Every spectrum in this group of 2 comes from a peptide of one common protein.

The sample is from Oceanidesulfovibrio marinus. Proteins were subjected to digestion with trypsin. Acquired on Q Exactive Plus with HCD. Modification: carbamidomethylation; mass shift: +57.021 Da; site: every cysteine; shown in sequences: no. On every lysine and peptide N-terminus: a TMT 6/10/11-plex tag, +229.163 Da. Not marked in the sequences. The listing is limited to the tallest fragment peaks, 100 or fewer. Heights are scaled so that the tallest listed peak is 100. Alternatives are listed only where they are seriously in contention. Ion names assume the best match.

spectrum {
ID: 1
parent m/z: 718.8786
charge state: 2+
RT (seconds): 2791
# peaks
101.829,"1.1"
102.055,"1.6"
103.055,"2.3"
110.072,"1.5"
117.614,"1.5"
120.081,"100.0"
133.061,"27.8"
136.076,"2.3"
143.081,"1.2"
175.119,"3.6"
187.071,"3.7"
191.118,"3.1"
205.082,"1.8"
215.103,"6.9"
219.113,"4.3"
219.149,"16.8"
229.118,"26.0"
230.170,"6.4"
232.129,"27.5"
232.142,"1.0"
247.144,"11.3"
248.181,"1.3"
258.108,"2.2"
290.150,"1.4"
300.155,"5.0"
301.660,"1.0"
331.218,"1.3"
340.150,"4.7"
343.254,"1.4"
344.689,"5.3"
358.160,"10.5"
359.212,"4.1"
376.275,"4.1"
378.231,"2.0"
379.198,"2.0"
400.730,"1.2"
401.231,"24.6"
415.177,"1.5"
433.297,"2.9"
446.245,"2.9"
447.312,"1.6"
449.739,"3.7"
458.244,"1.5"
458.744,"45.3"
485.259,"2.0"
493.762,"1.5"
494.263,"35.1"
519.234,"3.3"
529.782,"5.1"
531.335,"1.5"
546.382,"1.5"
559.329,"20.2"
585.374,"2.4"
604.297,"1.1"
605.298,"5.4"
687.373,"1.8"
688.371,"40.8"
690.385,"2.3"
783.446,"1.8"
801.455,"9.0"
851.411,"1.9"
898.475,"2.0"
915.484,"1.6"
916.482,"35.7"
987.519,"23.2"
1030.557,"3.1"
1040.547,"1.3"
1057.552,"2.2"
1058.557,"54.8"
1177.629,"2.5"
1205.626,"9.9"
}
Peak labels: 133.061 = y1 +N, 232.129 = y2 +V, 379.198 = y3 +F, 359.212 = b1 +E, 446.245 = b2 +S, 559.329 = b3 +I, 688.371 = b4 +E, 801.455 = b5 +L, 916.482 = b6 +D, 987.519 = b7 +A, 1058.557 = b8 +A, 1205.626 = b9 +F, 215.103 = y2-NH3, 783.446 = b5-H2O, 898.475 = b6-H2O, 1040.547 = b8-H2O, 331.218 = a1, 531.335 = a3, 1030.557 = a8, 1177.629 = a9, 143.081 = internal-AA, 187.071 = internal-DA, 191.118 = internal-AF-CO, 219.113 = internal-AF, 219.149 = internal-FV-CO, 229.118 = internal-LD, 247.144 = internal-FV, 258.108 = internal-DAA, 290.150 = internal-AAF, 300.155 = internal-LDA, 340.150 = internal-ELD-H2O, 358.160 = internal-ELD, 102.055 = Imm-E, 120.081 = Imm-F, 230.170 = tag ion
Peptide call: ESIELDAAFVN
Probability: 0.99
Other candidates: n/a

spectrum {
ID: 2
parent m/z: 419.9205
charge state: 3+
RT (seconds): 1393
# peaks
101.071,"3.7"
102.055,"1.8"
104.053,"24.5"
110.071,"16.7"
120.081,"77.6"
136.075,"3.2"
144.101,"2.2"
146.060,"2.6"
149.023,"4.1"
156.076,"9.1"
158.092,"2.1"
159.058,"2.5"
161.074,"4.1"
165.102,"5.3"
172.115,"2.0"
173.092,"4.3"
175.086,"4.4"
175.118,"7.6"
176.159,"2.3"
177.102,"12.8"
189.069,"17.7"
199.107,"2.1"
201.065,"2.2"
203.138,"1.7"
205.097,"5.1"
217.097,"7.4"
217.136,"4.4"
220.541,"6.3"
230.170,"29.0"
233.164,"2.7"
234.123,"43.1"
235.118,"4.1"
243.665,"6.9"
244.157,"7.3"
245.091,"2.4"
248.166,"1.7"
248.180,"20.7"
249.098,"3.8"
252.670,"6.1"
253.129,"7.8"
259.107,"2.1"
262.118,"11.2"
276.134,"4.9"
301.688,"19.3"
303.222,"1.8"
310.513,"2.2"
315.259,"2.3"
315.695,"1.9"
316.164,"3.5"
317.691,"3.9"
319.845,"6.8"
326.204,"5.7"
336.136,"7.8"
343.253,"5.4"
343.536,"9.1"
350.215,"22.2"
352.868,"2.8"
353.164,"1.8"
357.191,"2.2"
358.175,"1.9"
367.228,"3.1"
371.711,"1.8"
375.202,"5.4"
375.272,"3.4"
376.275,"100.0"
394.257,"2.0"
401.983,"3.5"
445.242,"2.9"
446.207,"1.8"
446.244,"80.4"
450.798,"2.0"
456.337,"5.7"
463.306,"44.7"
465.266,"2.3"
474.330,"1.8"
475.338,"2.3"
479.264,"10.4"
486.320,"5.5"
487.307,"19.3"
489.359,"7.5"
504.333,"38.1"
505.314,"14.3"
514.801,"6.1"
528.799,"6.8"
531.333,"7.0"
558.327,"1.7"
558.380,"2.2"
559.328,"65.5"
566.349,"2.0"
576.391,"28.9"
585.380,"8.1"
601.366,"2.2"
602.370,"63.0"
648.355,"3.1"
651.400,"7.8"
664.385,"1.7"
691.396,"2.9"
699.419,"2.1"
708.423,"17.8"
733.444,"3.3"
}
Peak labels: 376.275 = y1 +K, 505.314 = y2 +E, 602.370 = y3 +P, 301.688 = y3++, 699.419 = y4 +P, 350.215 = y4++, 446.244 = b2 +TD, 559.328 = b3 +L, 487.307 = y2-H2O, 244.157 = y2-H2O++, 303.222 = a1, 531.333 = a3, 102.055 = Imm-E, 230.170 = tag ion
Peptide call: TDLPPEK
Probability: 0.90
Other candidates: n/a

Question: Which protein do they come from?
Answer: Osmotically inducible protein OsmC (DQK91_04520, A0A6P1ZK12).

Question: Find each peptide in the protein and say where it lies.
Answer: TDLPPEK (25-31), ESIELDAAFVN (121-131).

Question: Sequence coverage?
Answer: Covered residues: 18/131 (14%).